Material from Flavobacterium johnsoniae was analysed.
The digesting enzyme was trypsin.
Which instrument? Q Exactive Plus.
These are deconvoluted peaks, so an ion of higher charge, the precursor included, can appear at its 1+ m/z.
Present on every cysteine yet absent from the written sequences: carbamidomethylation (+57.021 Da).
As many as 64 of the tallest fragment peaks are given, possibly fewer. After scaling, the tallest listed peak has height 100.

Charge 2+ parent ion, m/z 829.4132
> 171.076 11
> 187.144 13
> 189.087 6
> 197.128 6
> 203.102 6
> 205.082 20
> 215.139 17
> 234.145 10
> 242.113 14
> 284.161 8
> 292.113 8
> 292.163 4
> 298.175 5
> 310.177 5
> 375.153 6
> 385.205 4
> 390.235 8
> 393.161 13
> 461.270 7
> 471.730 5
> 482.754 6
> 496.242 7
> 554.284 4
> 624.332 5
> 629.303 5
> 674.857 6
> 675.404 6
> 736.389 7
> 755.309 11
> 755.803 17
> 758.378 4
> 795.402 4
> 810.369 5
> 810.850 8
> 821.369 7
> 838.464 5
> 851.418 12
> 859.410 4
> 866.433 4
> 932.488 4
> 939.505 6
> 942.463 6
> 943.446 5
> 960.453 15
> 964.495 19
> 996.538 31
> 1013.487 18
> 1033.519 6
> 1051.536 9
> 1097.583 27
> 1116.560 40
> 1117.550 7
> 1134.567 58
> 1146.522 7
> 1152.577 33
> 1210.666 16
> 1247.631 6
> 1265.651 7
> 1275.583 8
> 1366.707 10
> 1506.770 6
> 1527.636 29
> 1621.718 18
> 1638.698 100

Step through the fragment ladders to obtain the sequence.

The precursor at m/z 829.4132, charge 2+, has a neutral mass of 1656.812 Da.

From a start of water plus a proton (19.018), the y ions read from the C-terminal end:
y(n) 205.082: +186.064 = possibly W, or A + D, or E + G (order not shown)
y(n) 292.113: +87.031 = S
y(n) 393.161: +101.048 = T
Intact peptide (MH+) less the final y ion: 1264.66 = residues left unassigned

Take a proton (1.007) as the start and read the b series from the N-terminus:
b2 203.102: +202.095 = possibly A + M, or T + T (order not shown)
b(n) 736.389: +533.287 = residues left unassigned
b(n) 851.418: +115.029 = D
b(n) 964.495: +113.077 = L/I
b(n) 1051.536: +87.041 = S
b(n) 1152.577: +101.041 = T
b(n) 1265.651: +113.074 = L/I
b(n) 1366.707: +101.056 = T
Step from the last b ion to MH+ less water: 273.10 = possibly C(+57.02) + L/I, or S + W (order not shown)

What the steps support is [gap 202.095][gap 533.287]DLSTLTS[gap 186.064]; they leave the rest open. L stands for leucine or isoleucine, which have the same mass.

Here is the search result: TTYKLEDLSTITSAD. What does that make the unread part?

202.095: TT, 202.095 by calculation
533.287: YKLE, 533.285 by calculation
186.064: AD, 186.064 by calculation
Its calculated mass is 1656.809 Da, and the precursor gives 1656.812.

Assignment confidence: high
Marked peaks: 205.082: y2+, 292.113: y3+, 393.161: y4+, 203.102: b2+, 736.389: b6+, 851.418: b7+, 964.495: b8+, 482.754: b8++, 1051.536: b9+, 1152.577: b10+, 1265.651: b11+, 1366.707: b12+, 375.153: y4-H2O+, 1033.519: b9-H2O+, 1134.567: b10-H2O+, 624.332: b11-H2O++, 674.857: b12-H2O++, 1506.770: b14-H2O+